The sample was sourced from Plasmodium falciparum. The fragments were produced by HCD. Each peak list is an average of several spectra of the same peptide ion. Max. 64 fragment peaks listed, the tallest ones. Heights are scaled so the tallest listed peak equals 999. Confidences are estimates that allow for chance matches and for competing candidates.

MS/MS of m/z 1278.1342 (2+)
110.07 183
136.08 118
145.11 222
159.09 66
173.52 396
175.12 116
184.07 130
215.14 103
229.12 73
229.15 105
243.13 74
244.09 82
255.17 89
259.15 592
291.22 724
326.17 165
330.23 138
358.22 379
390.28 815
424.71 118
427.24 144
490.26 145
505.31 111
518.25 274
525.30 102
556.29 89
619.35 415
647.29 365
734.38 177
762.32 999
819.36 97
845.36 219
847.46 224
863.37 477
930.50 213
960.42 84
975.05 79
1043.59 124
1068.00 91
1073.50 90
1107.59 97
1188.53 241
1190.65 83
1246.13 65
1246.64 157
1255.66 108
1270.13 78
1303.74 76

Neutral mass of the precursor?
Take the m/z, subtract 1.00728, multiply what remains by 2, and you get 2554.254 Da.

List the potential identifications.
[iTRAQ4plex]-NVC[Carbamidomethyl]EDTPLDIFLM[Oxidation]LDNDVK[iTRAQ4plex] - 0.99

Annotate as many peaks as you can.
145.11 = cleaved tag; 229.12 = internal LD; 259.15 = b1; 291.22 = y1; 326.17 = internal PLD; 330.23 = a2; 358.22 = b2; 390.28 = y2; 490.26 = a3; 505.31 = y3; 518.25 = b3; 619.35 = y4; 647.29 = b4; 734.38 = y5; 762.32 = b5; 845.36 = b6-H2O; 847.46 = y6; 863.37 = b6; 930.50 = y7-CH4SO; 960.42 = b7; 1043.59 = y8-CH4SO; 1073.50 = b8; 1107.59 = y8; 1188.53 = b9; 1190.65 = y9-CH4SO; 1246.13 = precursor-CH4SO 2+; 1246.64 = precursor-CH4SO 2+ M+1; 1303.74 = y10-CH4SO

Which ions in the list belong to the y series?
y1, y2, y3, y4, y5, y6 and y8.

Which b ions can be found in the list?
b1, b2, b3, b4, b5, b6, b7, b8 and b9.